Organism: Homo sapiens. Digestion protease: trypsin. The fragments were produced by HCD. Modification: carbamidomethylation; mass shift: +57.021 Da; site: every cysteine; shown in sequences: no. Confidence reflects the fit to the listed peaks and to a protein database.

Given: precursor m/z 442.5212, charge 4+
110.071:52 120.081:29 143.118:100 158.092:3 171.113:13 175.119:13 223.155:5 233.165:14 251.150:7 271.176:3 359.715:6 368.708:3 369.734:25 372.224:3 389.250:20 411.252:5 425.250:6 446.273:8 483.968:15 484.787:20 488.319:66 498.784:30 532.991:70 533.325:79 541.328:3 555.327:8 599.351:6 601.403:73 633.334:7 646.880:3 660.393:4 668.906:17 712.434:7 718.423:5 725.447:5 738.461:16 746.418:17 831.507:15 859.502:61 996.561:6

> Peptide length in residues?
Peptide length = 15 residues.

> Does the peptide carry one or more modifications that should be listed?
None.

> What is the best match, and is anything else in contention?
GIFISRELLHLVTLR, 0.99

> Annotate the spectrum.
110.071 = Imm-H; 120.081 = Imm-F; 143.118 = a2; 158.092 = y1-NH3; 171.113 = b2; 175.119 = y1; 223.155 = internal LH-CO; 251.150 = internal LH; 271.176 = y2-NH3; 369.734 = y6++; 372.224 = y3-NH3; 389.250 = y3; 446.273 = y11+++; 483.968 = y12+++; 488.319 = y4; 532.991 = y13+++; 533.325 = y13+++ isotope; 601.403 = y5; 660.393 = y11-NH3++; 668.906 = y11++; 725.447 = y12++; 738.461 = y6

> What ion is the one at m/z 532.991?
At m/z 532.991: y13+++, corresponding to the last 13 residues (FISRELLHLVTLR), charge 3+.

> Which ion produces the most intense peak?
The peak at m/z 143.118 is the ion a2, which here means the first 2 residues (GI), charge 1+, minus CO.